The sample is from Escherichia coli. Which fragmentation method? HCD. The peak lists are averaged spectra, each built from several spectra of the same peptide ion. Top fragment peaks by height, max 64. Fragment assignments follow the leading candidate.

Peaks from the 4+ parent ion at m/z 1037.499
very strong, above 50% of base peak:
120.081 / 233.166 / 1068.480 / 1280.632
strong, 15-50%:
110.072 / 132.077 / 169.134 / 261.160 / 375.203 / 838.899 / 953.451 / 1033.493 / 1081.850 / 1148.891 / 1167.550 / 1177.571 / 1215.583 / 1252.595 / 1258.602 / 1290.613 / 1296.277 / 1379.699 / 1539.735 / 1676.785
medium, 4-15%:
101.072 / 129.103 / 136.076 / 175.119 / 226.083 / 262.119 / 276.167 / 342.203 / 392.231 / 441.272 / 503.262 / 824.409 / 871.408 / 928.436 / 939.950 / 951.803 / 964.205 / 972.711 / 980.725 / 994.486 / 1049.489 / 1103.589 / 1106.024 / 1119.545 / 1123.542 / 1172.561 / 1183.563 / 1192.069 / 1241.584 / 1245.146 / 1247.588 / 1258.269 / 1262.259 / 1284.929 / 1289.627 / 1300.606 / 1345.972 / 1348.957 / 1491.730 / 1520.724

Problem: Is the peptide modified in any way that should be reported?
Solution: Yes, this peptide has carbamidomethylation on C23 and carbamidomethylation on C29.

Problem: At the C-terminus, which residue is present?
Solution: That is arginine (R).

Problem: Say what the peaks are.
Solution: {"y1+": 175.119, "y2+": 276.167, "y6+": 824.409, "y7+": 953.451, "y8+": 1068.480, "y9+": 1167.550, "y10+": 1280.632, "y11+": 1379.699, "y12+": 1539.735, "y13+": 1676.785, "y13++": 838.899, "y18++": 1123.542, "y19++": 1192.069, "y24+++": 994.486, "y26+++": 1081.850, "y27+++": 1119.545, "y29+++": 1177.571, "y30+++": 1215.583, "y31+++": 1258.269, "y32+++": 1296.277, "b2+": 261.160, "b3+": 375.203, "b4+": 503.262, "y19-NH3++": 1183.563, "y20-H2O++": 1247.588, "a2+": 233.166, "FN internal": 262.119, "Imm-Q": 101.072, "Imm-H": 110.072, "Imm-F": 120.081, "y31+++ 13C": 1258.602}

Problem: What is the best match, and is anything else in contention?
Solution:
1. LFNQNSSLFDEIRAEHEQQAIHC(cam)VLVDEC(cam)QFLTR, 99%

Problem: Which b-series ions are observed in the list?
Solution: b2, b3 and b4.

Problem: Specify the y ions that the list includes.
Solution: y1, y2, y6, y7, y8, y9, y10, y11, y12, y13, y18, y19, y24, y26, y27, y29, y30, y31 and y32.

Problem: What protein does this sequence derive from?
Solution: Thymidine kinase (tdk, P23331), residues 61 to 94.